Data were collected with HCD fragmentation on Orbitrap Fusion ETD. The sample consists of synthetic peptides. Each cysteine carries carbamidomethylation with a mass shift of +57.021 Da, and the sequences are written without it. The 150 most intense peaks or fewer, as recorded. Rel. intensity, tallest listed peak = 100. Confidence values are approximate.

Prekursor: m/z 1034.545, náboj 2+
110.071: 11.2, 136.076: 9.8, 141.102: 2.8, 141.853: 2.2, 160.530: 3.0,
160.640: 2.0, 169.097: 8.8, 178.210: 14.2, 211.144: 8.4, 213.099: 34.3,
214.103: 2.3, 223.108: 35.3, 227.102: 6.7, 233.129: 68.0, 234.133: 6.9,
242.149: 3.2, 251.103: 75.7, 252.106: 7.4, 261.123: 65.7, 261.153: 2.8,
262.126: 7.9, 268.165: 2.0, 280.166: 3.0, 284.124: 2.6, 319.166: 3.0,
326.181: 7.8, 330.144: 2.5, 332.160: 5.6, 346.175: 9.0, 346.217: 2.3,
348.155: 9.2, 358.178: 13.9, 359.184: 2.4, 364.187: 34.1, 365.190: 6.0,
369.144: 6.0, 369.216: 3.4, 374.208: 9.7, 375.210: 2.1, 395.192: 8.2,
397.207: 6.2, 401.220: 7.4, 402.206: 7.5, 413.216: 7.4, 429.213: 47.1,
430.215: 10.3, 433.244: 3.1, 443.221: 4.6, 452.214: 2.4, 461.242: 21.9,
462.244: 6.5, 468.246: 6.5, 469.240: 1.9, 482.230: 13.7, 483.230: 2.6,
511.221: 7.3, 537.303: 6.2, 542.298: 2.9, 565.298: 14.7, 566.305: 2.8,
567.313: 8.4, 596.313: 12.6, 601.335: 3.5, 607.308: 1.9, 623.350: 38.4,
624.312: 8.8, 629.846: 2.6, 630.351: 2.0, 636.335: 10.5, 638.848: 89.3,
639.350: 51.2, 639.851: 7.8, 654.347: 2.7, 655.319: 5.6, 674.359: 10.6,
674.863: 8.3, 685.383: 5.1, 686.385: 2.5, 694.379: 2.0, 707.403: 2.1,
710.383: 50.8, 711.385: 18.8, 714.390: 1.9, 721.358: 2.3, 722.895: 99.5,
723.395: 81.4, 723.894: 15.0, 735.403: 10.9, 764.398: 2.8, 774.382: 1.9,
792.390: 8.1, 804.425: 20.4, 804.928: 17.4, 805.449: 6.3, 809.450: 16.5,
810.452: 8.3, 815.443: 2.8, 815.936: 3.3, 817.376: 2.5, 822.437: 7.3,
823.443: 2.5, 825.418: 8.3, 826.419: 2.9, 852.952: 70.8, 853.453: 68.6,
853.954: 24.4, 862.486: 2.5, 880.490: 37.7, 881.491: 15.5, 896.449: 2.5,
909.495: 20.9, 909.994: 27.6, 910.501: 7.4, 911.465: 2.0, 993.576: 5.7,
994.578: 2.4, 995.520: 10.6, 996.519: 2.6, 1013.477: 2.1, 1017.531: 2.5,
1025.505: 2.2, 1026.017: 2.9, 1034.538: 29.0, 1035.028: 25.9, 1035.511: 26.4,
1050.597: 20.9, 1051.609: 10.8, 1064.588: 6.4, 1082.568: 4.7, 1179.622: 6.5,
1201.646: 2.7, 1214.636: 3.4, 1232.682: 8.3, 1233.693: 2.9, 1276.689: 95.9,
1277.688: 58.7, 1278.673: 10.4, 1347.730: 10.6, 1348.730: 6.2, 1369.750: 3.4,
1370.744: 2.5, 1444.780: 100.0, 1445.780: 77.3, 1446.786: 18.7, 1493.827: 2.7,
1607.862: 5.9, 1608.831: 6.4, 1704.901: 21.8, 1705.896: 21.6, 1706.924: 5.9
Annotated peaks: 213.099 is y2; 326.181 is y3; 413.216 is y4; 623.350 is y6; 710.383 is y7; 809.450 is y8; 880.490 is y9; 993.576 is y10; 1050.597 is y11; 1276.689 is y13; 638.848 is y13++; 1347.730 is y14; 1444.780 is y15; 722.895 is y15++; 804.425 is y16++; 1704.901 is y17; 852.952 is y17++; 909.495 is y18++; 251.103 is b2; 364.187 is b3; 461.242 is b4; 721.358 is b6; 792.390 is b7; 862.486 is y9-H2O; 629.846 is y13-H2O++; 346.175 is b3-H2O; 774.382 is b7-H2O; 223.108 is a2; 433.244 is a4; 764.398 is a7; 1034.538 is precursor++; 141.102 is int(PA-CO); 169.097 is int(PA); 211.144 is int(LP); 227.102 is int(PE); 233.129 is int(PY-CO); 242.149 is int(GIA); 261.123 is int(PY); 284.124 is int(PEG); 332.160 is int(YPA); 358.178 is int(PYP); 374.208 is int(YLP); 395.192 is int(PAPE); 397.207 is int(PEGI); 429.213 is int(PYPA); 452.214 is int(PAPEG); 468.246 is int(PEGIA); 565.298 is int(PAPEGI); 567.313 is int(PEGIAV); 655.319 is int(PYPAPE); 110.071 is immonium H; 136.076 is immonium Y; 214.103 is y2 13C; 234.133 is int(PY-CO) 13C; 252.106 is b2 13C; 262.126 is int(PY) 13C; 359.184 is int(PYP) 13C; 365.190 is b3 13C; 375.210 is int(YLP) 13C; 430.215 is int(PYPA) 13C; 462.244 is b4 13C; 566.305 is int(PAPEGI) 13C; 630.351 is y13-H2O++ 13C; 639.350 is y13++ 13C; 639.851 is y13++ 13C2; 711.385 is y7 13C; 723.395 is y15++ 13C; 723.894 is y15++ 13C2; 804.928 is y16++ 13C; 810.452 is y8 13C; 853.453 is y17++ 13C; 853.954 is y17++ 13C2; 881.491 is y9 13C; 909.994 is y18++ 13C; 910.501 is y18++ 13C2; 994.578 is y10 13C; 1035.028 is precursor++ 13C; 1051.609 is y11 13C; 1277.688 is y13 13C; 1278.673 is y13 13C2; 1348.730 is y14 13C; 1445.780 is y15 13C; 1446.786 is y15 13C2; 1705.896 is y17 13C; 1706.924 is y17 13C2
Interpretation: SYLPYPAPEGIAVSPLSLHG
Confidence: firm
Molecular formula: C97H146N22O28 | Theoretical neutral mass: 2067.0677 Da | Matched intensity: 85% | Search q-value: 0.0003 | Observed mass: 2067.075 Da | Peptide ends: one end was not made by the enzyme